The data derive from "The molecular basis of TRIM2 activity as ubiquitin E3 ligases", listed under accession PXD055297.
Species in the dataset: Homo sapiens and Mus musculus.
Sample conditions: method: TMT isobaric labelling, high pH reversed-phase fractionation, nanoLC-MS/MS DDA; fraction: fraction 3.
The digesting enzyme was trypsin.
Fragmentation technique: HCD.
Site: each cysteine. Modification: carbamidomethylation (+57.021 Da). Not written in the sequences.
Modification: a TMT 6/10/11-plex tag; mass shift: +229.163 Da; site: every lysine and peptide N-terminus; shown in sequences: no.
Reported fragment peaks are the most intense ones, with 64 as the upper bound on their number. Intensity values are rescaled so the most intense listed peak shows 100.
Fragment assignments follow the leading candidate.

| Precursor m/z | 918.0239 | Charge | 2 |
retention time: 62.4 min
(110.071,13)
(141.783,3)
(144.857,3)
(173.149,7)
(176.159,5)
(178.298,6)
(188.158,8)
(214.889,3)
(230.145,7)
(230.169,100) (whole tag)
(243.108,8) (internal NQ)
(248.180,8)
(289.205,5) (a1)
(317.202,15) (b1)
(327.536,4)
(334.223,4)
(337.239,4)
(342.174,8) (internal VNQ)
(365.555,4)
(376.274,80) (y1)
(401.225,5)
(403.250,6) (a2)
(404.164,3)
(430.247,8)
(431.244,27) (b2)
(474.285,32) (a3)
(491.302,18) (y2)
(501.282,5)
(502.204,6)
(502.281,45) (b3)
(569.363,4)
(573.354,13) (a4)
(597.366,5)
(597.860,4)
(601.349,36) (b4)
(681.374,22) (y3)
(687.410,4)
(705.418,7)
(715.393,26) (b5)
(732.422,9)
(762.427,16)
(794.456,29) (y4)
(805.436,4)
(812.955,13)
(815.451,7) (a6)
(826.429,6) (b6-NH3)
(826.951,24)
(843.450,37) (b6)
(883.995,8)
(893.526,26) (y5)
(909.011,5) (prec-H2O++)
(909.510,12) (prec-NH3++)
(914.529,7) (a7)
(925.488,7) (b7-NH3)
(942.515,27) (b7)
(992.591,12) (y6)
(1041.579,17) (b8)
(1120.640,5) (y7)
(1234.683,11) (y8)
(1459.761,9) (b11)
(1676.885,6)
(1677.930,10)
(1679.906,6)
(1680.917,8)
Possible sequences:
1. SNAVNQVVLW[Trp->Kynurenin]DK - 90%
Mods: oxidation to kynurenine on W10; Molecular formula: C76[13C]8H137N19[15N]2O24; Precursor error: -1.2 ppm; Matched intensity: 74%; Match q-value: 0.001; Protein: Adipocyte-related X-chromosome expressed sequence 1 (Arxes1, C0HK79); Observed mass: 1834.033 Da; Order not fixed by the main ion series: none